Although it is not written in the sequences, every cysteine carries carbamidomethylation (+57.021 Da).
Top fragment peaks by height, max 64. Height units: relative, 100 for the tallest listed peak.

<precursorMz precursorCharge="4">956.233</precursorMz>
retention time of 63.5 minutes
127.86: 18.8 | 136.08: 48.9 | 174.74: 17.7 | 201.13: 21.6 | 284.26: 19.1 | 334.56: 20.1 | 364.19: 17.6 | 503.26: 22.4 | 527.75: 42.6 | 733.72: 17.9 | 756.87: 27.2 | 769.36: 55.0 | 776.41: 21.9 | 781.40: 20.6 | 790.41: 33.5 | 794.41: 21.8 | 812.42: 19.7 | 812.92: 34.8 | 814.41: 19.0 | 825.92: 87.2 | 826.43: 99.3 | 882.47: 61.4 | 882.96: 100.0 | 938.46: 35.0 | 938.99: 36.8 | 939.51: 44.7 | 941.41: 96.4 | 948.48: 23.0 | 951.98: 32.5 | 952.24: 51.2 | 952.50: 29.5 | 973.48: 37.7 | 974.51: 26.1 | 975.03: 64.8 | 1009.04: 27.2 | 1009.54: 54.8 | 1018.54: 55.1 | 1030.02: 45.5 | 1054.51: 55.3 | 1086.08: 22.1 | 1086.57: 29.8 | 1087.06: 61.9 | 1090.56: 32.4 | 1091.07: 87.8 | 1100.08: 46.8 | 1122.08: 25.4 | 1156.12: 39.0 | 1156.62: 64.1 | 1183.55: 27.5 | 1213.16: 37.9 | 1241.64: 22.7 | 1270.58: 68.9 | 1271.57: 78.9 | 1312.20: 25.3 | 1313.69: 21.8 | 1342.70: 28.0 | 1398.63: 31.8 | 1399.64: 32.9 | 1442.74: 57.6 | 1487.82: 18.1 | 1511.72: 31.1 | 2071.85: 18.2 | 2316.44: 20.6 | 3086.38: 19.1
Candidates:
- DLLEGRLPCSTVTHALLASYLLQSELGDHEEGAAR (probable)
Chemical formula: C164H265N47O56S
Calculated mass: 3820.9054 Da
Intensity explained: 68%
Bonds covered: 14 of 34
Source protein: Protein 4.1 homolog isoform X1 (LOC113494423, A0A7E5VJS5)
Position in protein: 133-167
Species: Trichoplusia ni
Observed mass: 3820.903 Da
Peak identities:
136.08: immonium Y
201.13: a2
364.19: internal-SYL
503.26: y5
527.75: y10 2+
769.36: y7
781.40: b14-H2O 2+
790.41: b14 2+
825.92: b15 2+
826.43: b15 2+ isotope
882.47: b16 2+
882.96: b16 2+ isotope
941.41: y9
951.98: p-NH3 4+
973.48: y18 2+
974.51: b18 2+
1009.04: b19-H2O 2+
1009.54: b19-NH3 2+
1018.54: b28 3+
1030.02: y19 2+
1054.51: y10
1086.57: y20 2+
1087.06: y20 2+ isotope
1090.56: b20-H2O 2+
1091.07: b20-NH3 2+
1122.08: y21 2+
1156.12: b21 2+
1156.62: b21 2+ isotope
1183.55: y11
1270.58: y12
1271.57: y12 isotope
1398.63: y13
1399.64: y13 isotope
1442.74: b13
1511.72: y14

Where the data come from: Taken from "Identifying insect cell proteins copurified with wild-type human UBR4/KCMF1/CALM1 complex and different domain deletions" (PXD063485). Organism(s): Trichoplusia ni. Complexes overexpressed in High Five cells, purified by HisTrap and size-exclusion chromatography; in-solution urea denaturation, DTT/IAA, digestion with trypsin, LysC or AspN (semi-specific N-terminal search); Orbitrap Exploris 480. Sample details: strain: High Five cells; material: purified recombinant human UBR4/KCMF1/CALM1 complex with copurified insect proteins; extract: HisTrap affinity and size-exclusion purification. Digestion was done with trypsin. Fragmentation by HCD; spectra measured on Orbitrap Exploris 480.